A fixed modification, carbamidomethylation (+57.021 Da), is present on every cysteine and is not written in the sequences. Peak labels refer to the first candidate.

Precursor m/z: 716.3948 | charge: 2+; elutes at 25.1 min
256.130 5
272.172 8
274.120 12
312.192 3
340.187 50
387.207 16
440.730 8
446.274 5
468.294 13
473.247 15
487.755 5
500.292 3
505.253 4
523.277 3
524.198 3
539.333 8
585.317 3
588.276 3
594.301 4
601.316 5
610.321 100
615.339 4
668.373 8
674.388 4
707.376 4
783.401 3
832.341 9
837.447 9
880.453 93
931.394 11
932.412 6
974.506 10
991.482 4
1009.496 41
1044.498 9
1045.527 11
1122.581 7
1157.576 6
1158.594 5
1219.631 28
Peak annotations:
* 272.172 = y2
* 340.187 = internal PIE
* 440.730 = y8²⁺
* 468.294 = y4
* 505.253 = y9²⁺
* 539.333 = y5
* 601.316 = y11-H2O²⁺
* 610.321 = y11²⁺
* 668.373 = y6
* 783.401 = y7
* 880.453 = y8
* 991.482 = y9-H2O
* 1009.496 = y9
* 1122.581 = y10
* 1219.631 = y11
Ranking:
* LVPIEPDEAPVPR [0.99]
Precursor error: -1.3 ppm
Matched intensity: 69%
Bond coverage: 9 of 12
Order not fixed by the main ion series: L1-V2, P10-V11, P12-R13
Another precursor seems to contribute: CLLLVEDDPSNR/2 at m/z 715.85, with b3 387.207, y4 473.247, b4 500.292, y5 588.276, y7 832.341, y9 1044.498, y10 1157.576

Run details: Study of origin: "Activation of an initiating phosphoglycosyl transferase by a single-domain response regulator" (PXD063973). The biological source of the sample is Myxococcus xanthus DK 1622. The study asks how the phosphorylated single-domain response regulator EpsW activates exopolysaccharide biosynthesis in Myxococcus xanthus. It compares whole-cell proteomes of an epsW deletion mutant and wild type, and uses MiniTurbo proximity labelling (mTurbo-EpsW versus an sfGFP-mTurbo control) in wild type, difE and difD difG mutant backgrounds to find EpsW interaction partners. The proteins underwent trypsin digestion. Measured on Orbitrap Exploris 480 (HCD).